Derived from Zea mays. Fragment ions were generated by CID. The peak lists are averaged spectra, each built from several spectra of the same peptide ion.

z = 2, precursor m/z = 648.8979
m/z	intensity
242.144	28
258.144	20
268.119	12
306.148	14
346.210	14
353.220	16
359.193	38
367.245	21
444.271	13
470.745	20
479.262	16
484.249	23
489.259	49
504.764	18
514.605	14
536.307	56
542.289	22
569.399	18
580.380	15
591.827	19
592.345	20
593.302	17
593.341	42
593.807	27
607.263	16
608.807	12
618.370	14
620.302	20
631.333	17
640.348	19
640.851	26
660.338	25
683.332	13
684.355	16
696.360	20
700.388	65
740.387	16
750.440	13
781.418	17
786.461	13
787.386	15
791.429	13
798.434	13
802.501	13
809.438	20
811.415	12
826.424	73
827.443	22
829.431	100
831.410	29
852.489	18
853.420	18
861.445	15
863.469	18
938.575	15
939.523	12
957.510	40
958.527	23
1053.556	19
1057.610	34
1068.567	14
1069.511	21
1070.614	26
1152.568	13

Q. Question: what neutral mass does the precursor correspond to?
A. Subtract 1.00728 from the m/z and multiply the result by 2: 1295.781 Da.

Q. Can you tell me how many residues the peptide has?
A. 11 amino acid residues.

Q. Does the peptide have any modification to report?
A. No modifications to list.

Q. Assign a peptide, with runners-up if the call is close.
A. LLLKEDILPSR
P(correct): 99%

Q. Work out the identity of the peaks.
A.
829.43  y7
700.39  y6
957.51  y8
359.19  y3
1070.61  y9
958.53  y8 13C
592.35  y10 2+
470.75  y8-NH3 2+
1053.56  y9-NH3
479.26  y8 2+
938.58  b8
811.42  y7-H2O
939.52  y8-H2O